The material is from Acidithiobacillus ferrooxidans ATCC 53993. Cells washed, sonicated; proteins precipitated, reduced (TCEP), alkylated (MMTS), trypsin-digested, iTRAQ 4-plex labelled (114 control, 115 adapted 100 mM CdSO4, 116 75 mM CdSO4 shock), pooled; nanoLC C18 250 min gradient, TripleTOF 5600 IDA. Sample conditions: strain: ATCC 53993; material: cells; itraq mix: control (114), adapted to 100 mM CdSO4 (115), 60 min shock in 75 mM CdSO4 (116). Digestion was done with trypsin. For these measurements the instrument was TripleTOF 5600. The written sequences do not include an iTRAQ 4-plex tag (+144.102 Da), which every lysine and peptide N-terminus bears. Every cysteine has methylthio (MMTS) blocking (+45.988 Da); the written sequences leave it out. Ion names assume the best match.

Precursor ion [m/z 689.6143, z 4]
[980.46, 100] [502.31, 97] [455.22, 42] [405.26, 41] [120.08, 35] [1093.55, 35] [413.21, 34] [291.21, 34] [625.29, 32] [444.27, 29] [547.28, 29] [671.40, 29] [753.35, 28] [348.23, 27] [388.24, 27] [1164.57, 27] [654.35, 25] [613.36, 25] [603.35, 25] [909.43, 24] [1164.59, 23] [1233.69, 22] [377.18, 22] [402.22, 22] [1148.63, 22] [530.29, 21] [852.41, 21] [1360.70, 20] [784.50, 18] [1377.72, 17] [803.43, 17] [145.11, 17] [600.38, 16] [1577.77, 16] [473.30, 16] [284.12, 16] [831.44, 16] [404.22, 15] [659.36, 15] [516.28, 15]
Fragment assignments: 291.21 y1 +K, 348.23 y2 +G, 405.26 y3 +G, 502.31 y4 +P, 413.21 b2 +MH, 625.29 b4 +PD, 753.35 b5 +Q, 377.18 b5(2+), 852.41 b6 +V, 909.43 b7 +G, 455.22 b7(2+), 980.46 b8 +A, 1093.55 b9 +L, 547.28 b9(2+), 1164.59 b10 +A, 1577.77 b14, 120.08 imm. F, 145.11 whole tag
Best candidate: MHPDQVGALALQGDFVEISTPGGK
Conf.: confident
Competing matches: -
Modifications: only the fixed ones
Molecular formula: C116[13C]6H195N31[15N]2O37S
Explained intensity: 59%
Source protein: NADH-quinone oxidoreductase (DN052_09460, A0A2W1KE82)
Position in protein: 710-733
Taxon: Acidithiobacillus ferrooxidans
Observed mass: 2754.428 Da
Order taken from the database: M1-H2, P3-D4, L11-D14, F15-T20